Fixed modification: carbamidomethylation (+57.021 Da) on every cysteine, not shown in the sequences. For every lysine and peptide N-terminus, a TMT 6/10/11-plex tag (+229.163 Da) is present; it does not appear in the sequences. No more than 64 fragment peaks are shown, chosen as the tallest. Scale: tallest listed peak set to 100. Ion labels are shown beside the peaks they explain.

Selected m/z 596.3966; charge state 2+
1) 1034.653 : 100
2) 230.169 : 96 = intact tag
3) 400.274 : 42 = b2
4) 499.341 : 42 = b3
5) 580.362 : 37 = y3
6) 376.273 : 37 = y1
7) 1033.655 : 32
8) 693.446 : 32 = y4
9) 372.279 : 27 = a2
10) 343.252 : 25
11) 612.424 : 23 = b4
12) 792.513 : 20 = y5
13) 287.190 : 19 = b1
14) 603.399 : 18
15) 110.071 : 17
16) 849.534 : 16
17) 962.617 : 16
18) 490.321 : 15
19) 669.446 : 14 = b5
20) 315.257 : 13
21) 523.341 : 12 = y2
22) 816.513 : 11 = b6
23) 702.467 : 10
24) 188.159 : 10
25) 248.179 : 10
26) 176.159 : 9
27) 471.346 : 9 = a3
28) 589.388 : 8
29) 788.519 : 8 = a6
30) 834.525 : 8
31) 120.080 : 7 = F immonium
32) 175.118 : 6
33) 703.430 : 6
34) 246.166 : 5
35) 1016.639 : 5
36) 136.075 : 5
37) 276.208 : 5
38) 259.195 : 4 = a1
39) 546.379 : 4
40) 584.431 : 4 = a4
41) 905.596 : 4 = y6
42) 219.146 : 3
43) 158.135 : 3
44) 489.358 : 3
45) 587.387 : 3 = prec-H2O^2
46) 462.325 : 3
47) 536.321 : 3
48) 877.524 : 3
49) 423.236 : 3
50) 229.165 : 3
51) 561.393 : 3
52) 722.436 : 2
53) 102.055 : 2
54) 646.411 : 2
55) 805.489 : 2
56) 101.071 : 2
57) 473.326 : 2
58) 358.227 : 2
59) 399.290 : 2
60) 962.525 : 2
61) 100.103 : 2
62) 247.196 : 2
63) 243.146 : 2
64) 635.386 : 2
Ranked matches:
- GIVLGFK (confident)
Cleavages seen: 6 of 6 | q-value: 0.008 | Order taken from the database: none

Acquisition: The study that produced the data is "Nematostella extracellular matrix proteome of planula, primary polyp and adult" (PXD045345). Species: Nematostella vectensis. Sample conditions: material: decellularized mesoglea (extracellular matrix). The digestion used trypsin. Note that the instrument was Q Exactive.